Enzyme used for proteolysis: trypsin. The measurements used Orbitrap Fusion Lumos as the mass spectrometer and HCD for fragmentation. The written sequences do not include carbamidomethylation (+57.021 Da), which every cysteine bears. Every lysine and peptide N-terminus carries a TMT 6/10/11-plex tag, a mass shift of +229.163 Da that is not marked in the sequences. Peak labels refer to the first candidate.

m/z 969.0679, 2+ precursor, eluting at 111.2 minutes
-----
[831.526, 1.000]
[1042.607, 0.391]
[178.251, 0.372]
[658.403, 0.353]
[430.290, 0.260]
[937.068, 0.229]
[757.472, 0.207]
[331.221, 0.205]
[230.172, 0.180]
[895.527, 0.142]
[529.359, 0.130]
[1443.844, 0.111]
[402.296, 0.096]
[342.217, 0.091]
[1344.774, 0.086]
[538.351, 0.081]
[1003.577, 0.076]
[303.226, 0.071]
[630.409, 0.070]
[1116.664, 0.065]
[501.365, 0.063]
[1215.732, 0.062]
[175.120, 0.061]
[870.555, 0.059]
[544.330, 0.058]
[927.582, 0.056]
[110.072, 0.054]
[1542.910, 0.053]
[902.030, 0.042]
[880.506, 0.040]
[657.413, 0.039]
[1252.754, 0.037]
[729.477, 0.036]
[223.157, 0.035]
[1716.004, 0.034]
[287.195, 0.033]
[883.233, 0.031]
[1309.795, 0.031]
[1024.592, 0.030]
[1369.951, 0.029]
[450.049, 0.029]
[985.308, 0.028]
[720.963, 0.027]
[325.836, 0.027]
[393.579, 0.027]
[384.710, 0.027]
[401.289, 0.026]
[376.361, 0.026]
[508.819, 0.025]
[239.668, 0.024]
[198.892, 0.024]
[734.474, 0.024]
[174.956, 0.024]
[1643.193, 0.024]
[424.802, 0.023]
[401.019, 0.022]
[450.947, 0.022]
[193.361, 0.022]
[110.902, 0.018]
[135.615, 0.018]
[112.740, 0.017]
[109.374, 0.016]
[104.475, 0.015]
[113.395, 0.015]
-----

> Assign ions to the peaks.
ion	m/z
y1 +R	175.120
y3 +LI	401.289
y4 +H	538.351
y7 +PLM(+15.99)	895.527
b1 +T	331.221
b2 +V	430.290
b3 +V	529.359
b4 +E	658.403
b5 +V	757.472
b6 +I	870.555
b7 +G	927.582
b8 +D	1042.607
b10 +PL	1252.754
y6-CH4SO	734.474
y7-CH4SO	831.526
y9-CH4SO	1003.577
y10-CH4SO	1116.664
y11-CH4SO	1215.732
y12-CH4SO	1344.774
y13-CH4SO	1443.844
y14-CH4SO	1542.910
b8-H2O	1024.592
a1	303.226
a2	402.296
a3	501.365
a4	630.409
a5	729.477
precursor-CH4SO^2	937.068
Imm-H	110.072
whole tag	230.172

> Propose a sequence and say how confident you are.
TVVEVIGDPLM(+15.99)HLIR (confidence 0.99)

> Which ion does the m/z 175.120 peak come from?
For m/z 175.120, the assignment is y1: the last residue (R), charge 1+.